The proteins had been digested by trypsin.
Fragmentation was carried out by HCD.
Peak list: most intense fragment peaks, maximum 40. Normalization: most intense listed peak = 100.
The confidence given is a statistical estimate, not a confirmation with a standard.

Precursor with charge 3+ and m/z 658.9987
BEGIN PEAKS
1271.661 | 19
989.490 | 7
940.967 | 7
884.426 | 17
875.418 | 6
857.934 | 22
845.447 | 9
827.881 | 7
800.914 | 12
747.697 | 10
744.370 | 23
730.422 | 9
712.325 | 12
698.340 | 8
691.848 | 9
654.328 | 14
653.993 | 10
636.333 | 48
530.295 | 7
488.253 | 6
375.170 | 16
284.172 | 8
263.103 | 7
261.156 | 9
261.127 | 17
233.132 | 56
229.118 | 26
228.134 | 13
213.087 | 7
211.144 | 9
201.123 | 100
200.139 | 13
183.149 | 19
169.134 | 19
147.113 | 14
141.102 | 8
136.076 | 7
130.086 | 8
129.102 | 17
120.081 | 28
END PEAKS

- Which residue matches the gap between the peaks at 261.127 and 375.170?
  Gap 114.043: asparagine (N), residue mass 114.043.

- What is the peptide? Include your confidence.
  M(+15.99)INLSEPDTIDERAINK [secure]

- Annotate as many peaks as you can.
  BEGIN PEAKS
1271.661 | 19 y11
989.490 | 7 ?
940.967 | 7 ?
884.426 | 17 ?
875.418 | 6 ?
857.934 | 22 ?
845.447 | 9 y7
827.881 | 7 ?
800.914 | 12 y14^2
747.697 | 10 ?
744.370 | 23 y13^2
730.422 | 9 y6
712.325 | 12 ?
698.340 | 8 ?
691.848 | 9 y12-H2O^2
654.328 | 14 ?
653.993 | 10 ?
636.333 | 48 y11^2
530.295 | 7 y9^2
488.253 | 6 b4
375.170 | 16 b3
284.172 | 8 ?
263.103 | 7 ?
261.156 | 9 y2
261.127 | 17 b2
233.132 | 56 a2
229.118 | 26 internal-ID
228.134 | 13 internal-IN
213.087 | 7 internal-PD
211.144 | 9 ?
201.123 | 100 internal-LS
200.139 | 13 internal-IN-CO
183.149 | 19 ?
169.134 | 19 ?
147.113 | 14 y1
141.102 | 8 ?
136.076 | 7 ?
130.086 | 8 y1-NH3
129.102 | 17 y1-H2O
120.081 | 28 ?
END PEAKS